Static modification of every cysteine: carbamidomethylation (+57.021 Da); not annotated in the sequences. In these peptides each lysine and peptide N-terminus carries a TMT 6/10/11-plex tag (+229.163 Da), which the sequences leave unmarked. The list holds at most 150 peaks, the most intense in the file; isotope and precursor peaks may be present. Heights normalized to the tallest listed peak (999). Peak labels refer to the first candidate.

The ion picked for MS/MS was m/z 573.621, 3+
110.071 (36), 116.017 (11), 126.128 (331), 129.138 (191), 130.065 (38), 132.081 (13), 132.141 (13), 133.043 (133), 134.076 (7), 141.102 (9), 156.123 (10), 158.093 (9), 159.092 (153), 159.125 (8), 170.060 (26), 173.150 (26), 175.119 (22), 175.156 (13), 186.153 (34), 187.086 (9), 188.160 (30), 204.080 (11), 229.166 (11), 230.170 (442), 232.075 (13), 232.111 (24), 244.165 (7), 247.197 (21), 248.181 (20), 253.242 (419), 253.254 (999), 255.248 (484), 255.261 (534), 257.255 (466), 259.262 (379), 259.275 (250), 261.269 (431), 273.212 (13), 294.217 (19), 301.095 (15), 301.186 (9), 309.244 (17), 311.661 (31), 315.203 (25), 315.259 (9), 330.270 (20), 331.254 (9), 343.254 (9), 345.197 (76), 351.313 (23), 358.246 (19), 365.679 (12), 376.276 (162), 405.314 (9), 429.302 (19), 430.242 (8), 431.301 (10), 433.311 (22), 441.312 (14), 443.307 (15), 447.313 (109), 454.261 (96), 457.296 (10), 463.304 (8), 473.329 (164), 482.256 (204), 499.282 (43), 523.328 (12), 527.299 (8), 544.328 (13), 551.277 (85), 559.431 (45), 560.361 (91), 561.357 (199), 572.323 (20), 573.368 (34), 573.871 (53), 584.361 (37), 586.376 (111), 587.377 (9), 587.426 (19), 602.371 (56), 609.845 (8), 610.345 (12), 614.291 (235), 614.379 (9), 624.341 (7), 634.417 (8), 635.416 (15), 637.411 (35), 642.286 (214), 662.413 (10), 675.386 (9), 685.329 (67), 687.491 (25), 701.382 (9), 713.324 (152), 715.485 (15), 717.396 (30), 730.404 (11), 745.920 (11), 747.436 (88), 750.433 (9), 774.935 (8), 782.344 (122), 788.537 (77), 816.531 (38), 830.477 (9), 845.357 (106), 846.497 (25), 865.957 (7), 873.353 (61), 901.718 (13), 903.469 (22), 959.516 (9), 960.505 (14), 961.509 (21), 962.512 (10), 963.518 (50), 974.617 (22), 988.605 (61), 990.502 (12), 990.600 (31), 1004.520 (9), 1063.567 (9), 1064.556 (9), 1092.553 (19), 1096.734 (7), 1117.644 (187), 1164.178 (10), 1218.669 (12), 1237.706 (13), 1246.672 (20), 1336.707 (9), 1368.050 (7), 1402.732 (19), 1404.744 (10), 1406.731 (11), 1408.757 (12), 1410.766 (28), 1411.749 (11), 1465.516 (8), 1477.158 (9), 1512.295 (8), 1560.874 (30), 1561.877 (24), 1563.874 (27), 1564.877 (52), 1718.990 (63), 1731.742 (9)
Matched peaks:
110.071: H immonium
126.128: reporter
129.138: reporter
133.043: C(cam) immonium
159.092: W immonium
230.170: intact tag
345.197: b(1)
376.276: y(1)
429.302: y(2)-H2O
447.313: y(2)
454.261: a(2)
482.256: b(2)
544.328: y(3)-NH3
561.357: y(3)
614.291: a(3)
642.286: b(3)
685.329: a(4)
713.324: b(4)
730.404: y(4)-NH3
747.436: y(4)
845.357: a(5)
846.497: y(5)
873.353: b(5)
Peptide: DHCACVWNAK - 0.99
Bond coverage: 9 of 9
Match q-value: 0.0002
Precursor neutral mass: 1717.841 Da
Likely co-fragmented peptide: KQTWDEPK, charge 3, m/z 573.67; its peaks: y(2) 473.329, y(3) 602.371, b(2) 715.485, y(4) 717.396, b(3) 816.531, y(6) 1004.520, b(5) 1117.644

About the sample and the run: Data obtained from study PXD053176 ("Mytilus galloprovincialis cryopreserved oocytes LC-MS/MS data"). The sample under study is from Mytilus galloprovincialis. Sample conditions: material: oocytes; multiplexed conditions: seawater control, DMSO 1.5 M, ethylene glycol 1.5 M, each cryoprotectant with flash freezing or monitored slow freezing; fraction: 5. Protein cleavage by trypsin. The spectra were recorded on LTQ Orbitrap Elite.